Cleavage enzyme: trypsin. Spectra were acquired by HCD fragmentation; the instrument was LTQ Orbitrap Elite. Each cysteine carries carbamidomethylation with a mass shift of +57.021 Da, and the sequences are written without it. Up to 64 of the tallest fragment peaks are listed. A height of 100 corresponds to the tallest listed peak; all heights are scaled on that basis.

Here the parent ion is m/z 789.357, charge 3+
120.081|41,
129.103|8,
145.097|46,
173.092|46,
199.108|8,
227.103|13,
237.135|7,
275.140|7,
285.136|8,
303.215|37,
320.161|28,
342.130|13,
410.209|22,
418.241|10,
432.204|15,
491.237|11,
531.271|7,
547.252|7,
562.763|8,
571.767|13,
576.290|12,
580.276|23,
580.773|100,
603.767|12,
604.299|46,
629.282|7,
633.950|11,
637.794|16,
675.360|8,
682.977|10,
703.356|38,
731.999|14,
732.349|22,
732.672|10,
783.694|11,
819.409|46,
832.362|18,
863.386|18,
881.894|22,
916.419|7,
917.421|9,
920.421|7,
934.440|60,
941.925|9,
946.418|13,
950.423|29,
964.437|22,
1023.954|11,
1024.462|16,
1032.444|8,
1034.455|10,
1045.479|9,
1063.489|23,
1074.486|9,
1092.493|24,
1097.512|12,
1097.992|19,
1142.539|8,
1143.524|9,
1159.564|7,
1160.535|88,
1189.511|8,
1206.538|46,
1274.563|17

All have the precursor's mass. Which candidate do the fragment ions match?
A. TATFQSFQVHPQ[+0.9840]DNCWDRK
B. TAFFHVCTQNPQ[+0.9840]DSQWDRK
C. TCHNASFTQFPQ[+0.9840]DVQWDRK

Option B.

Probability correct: 98%
Ion assignments: y2 (303.215), y3 (418.241), y6 (819.409), y6²⁺ (410.209), y7 (934.440), y8 (1063.489), y9 (1160.535), y9²⁺ (580.773), y10 (1274.563), y10²⁺ (637.794), y13²⁺ (832.362), y15²⁺ (950.423), y16²⁺ (1023.954), y16³⁺ (682.977), y17³⁺ (731.999), b2 (173.092), b3 (320.161), b5 (604.299), b6 (703.356), b7 (863.386), b7²⁺ (432.204), b8 (964.437), b9 (1092.493), b10 (1206.538), b10²⁺ (603.767), b15²⁺ (881.894), b17²⁺ (1032.444), y1-H2O (129.103), y7-H2O (916.419), y7-NH3 (917.421), y8-H2O (1045.479), y9-H2O (1142.539), y9-NH3 (1143.524), y9-H2O²⁺ (571.767), y10-NH3²⁺ (629.282), y15-NH3²⁺ (941.925), b8-H2O (946.418), b9-H2O (1074.486), b10-NH3 (1189.511), a2 (145.097), a5 (576.290), a6 (675.360), parent-NH3³⁺ (783.694), PQ[+0.9840]-CO internal (199.108), PQ[+0.9840] internal (227.103), HV internal (237.135), FH internal (285.136), PQ[+0.9840]D internal (342.130), FFHV internal (531.271), immonium F (120.081), y16²⁺ 13C (1024.462)